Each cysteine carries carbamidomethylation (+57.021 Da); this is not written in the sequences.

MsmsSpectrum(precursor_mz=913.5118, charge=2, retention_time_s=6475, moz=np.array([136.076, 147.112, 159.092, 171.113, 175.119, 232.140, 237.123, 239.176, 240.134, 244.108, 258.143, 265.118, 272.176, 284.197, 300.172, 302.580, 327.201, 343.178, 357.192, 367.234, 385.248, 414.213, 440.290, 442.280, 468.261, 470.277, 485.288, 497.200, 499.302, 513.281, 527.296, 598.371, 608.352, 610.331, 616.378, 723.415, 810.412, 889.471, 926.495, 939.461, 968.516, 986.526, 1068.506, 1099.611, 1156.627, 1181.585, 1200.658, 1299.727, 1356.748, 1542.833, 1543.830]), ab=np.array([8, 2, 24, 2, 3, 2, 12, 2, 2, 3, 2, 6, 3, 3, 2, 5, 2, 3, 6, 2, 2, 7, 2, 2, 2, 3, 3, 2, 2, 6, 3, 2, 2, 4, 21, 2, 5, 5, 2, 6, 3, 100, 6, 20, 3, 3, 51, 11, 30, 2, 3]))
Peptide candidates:
* IGLWGVTLPSADATLVGR, probability 99%
Precursor error: -0.4 ppm | Share of listed intensity explained: 79% | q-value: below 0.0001 | From protein: Saccharopine dehydrogenase NADP binding domain-containing protein (KK1_038369, A0A151RCP8) | Residues: 220-237 | Taxon: Cajanus cajan | Residues the ladder does not order: I1-G2, S10-D12, A13-V16
Fragment assignments: 175.119 = y1+, 232.140 = y2+, 616.378 = y6+, 889.471 = y9+, 986.526 = y10+, 1099.611 = y11+, 1200.658 = y12+, 1299.727 = y13+, 1356.748 = y14+, 1542.833 = y15+, 171.113 = b2+, 284.197 = b3+, 470.277 = b4+, 527.296 = b5+, 598.371 = y6-H2O+, 968.516 = y10-H2O+, 608.352 = b6-H2O+, 442.280 = a4+, 499.302 = a5+, 240.134 = internal-GVT-H2O, 244.108 = internal-WG, 258.143 = internal-GVT, 272.176 = internal-LW-CO, 300.172 = internal-LW, 343.178 = internal-WGV, 357.192 = internal-GLW, 414.213 = internal-GLWG, 159.092 = Imm-W, 1543.830 = y15+ isotope

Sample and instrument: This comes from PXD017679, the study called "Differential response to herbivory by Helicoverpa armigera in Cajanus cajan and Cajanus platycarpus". This one is from Cajanus cajan. Conditions of this sample: material: leaf. Protease for the digest: trypsin. The peptides were measured on Q Exactive HF.